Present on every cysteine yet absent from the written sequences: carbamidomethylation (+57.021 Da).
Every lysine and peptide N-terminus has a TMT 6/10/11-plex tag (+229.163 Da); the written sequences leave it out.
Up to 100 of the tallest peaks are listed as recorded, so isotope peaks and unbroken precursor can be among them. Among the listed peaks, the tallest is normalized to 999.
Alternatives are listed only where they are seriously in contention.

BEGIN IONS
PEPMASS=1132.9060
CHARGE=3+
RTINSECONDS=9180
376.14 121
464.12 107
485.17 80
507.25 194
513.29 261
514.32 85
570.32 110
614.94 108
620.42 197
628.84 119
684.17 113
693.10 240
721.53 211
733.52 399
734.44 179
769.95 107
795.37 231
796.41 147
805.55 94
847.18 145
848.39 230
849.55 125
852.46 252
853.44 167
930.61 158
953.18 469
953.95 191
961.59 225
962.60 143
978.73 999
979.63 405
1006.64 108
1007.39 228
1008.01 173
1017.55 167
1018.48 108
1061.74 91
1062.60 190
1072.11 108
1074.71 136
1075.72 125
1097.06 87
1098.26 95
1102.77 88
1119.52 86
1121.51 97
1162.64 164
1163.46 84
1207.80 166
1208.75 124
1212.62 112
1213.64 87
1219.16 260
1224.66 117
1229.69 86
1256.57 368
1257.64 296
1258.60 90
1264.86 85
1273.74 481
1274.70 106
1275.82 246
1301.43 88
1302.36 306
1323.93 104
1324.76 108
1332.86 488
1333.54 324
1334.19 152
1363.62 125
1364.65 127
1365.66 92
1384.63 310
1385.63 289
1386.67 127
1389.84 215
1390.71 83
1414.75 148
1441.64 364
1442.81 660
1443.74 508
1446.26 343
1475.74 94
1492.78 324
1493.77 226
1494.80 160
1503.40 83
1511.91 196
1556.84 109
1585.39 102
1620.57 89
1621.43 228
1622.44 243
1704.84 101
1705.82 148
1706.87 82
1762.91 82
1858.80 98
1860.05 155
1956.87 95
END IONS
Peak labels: 376.14: y1, 507.25: y2, 620.42: y3, 733.52: y4, 848.39: y5, 961.59: y6, 1074.71: y7, 1363.62: y9, 1492.78: y10, 1704.84: y12, 1858.80: y14, 978.73: y15++, 1224.66: y20++, 1442.81: y25++, 513.29: b3, 570.32: b4, 795.37: b6, 852.46: b7, 1119.52: b10, 1256.57: b11, 628.84: b11++, 1384.63: b12, 693.10: b12++, 1441.64: b13, 721.53: b13++, 769.95: b14++, 847.18: b16++, 953.18: b18++, 1017.55: b19++, 1332.86: b24++, 1475.74: y10-NH3, 485.17: a3, 514.32: b3 M+1, 734.44: y4 M+1, 796.41: b6 M+1, 849.55: y5 M+1, 853.44: b7 M+1, 962.60: y6 M+1, 1257.64: b11 M+1, 1364.65: y9 M+1, 1385.63: b12 M+1, 1493.77: y10 M+1
First choice: GPEGPQGPP[Oxidation]GHQGPPGPDECEILDIIMK
Confidence in the match: moderate, 70%
Other possibilities: nothing close
Neutral mass: 3395.696 Da

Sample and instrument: Origin (species): Homo sapiens. Enzyme used for proteolysis: trypsin. Instrument used: Orbitrap Fusion. Fragmentation used: CID. Fragment tolerance: 0.5 m/z.